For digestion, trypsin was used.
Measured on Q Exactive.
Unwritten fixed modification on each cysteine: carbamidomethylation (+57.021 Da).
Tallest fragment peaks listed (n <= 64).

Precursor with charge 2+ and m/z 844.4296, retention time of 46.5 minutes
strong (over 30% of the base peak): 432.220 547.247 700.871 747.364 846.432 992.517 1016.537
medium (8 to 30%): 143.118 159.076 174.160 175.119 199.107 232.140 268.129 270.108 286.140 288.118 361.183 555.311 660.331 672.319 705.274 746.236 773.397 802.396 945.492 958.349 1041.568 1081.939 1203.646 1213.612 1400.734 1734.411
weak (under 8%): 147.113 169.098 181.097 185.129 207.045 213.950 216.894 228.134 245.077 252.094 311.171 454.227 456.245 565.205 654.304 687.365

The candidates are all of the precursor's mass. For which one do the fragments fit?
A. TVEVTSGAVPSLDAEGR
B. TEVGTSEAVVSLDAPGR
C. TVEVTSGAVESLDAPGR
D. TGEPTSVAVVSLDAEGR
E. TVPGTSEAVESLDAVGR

Answer: D

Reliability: very strong
Annotated peaks:
159.076  b2
175.119  y1
181.097  PT-H2O internal
199.107  PT internal
232.140  y2
268.129  PTS-H2O internal
270.108  b3-H2O
286.140  PTS internal
288.118  b3
361.183  y3
432.220  y4
456.245  PTSVA internal
547.247  y5
555.311  PTSVAV internal
654.304  b7-H2O
660.331  y6
672.319  b7
700.871  y14++
747.364  y7
846.432  y8
945.492  y9
1016.537  y10
1400.734  y14